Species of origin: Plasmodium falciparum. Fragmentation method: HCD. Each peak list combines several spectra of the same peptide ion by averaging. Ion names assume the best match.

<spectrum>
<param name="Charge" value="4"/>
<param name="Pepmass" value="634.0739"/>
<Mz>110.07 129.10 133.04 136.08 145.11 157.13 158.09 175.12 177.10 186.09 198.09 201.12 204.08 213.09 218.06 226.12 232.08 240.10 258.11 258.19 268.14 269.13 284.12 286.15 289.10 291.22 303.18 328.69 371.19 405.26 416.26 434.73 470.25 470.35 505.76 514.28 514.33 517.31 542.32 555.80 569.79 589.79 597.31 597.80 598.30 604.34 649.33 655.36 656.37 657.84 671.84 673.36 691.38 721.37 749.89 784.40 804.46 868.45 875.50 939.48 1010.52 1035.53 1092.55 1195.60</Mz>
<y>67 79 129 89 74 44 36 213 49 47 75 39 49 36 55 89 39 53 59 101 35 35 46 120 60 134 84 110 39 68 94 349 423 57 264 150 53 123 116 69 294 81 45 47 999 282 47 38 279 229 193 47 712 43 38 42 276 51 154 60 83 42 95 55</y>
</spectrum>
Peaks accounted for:
- H immonium, 110.07
- C(cam) immonium, 133.04
- cleaved tag, 145.11
- y(1)-NH3, 158.09
- y(1), 175.12
- int(QG), 186.09
- int(LS), 201.12
- int(C(cam)A-CO), 204.08
- int(PD), 213.09
- int(GC(cam)), 218.06
- int(C(cam)A), 232.08
- int(DAA), 258.11
- int(PDA), 284.12
- y(2)-NH3, 286.15
- int(GC(cam)A), 289.10
- y(2), 303.18
- b(4)++, 328.69
- b(2), 405.26
- y(3), 416.26
- b(6)++, 434.73
- b(7)++, 470.25
- b(8)++, 505.76
- a(3), 514.33
- y(4), 517.31
- b(3), 542.32
- b(9)++, 569.79
- b(10)-NH3++, 589.79
- b(10)++, 598.30
- y(5), 604.34
- b(4), 656.37
- b(11)++, 671.84
- y(6)-H2O, 673.36
- y(6), 691.38
- b(12)++, 721.37
- b(13)++, 749.89
- y(7), 804.46
- b(6), 868.45
- y(8), 875.50
- b(7), 939.48
- b(8), 1010.52
- y(9), 1035.53
- y(10), 1092.55
- b(10), 1195.60
Shortlist:
  (itraq4)-FLHNPDAAQGFVGC(cam)ALSSTIQR | 99%
Intensity explained: 81%
Cleavages seen: 19 of 21
Residues whose order the peaks leave open: F1-L2, P5-D6